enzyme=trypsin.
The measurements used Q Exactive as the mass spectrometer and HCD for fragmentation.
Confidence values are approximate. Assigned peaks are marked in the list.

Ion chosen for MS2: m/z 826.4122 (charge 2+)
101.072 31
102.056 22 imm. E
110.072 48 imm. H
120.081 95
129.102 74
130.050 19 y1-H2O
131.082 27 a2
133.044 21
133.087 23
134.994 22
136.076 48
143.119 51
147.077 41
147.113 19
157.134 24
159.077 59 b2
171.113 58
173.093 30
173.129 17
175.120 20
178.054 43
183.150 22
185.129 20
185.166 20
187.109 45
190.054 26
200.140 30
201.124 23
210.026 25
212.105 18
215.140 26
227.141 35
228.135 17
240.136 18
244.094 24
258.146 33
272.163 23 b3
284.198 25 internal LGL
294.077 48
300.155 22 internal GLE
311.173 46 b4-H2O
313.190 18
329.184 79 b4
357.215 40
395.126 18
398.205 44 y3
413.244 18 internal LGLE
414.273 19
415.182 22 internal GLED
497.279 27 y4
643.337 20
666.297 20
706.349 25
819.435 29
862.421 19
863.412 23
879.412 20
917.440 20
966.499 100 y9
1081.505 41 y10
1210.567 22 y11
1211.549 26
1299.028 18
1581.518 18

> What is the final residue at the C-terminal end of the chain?
Glutamate, E.

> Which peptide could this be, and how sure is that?
SALGLEDPEAATVHIE
Match confidence: 0.99
Other candidates: none found

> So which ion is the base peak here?
The ion at m/z 966.499 is y9, corresponding to the last 9 residues (PEAATVHIE), charge 1+.

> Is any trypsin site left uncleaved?
Count: 0.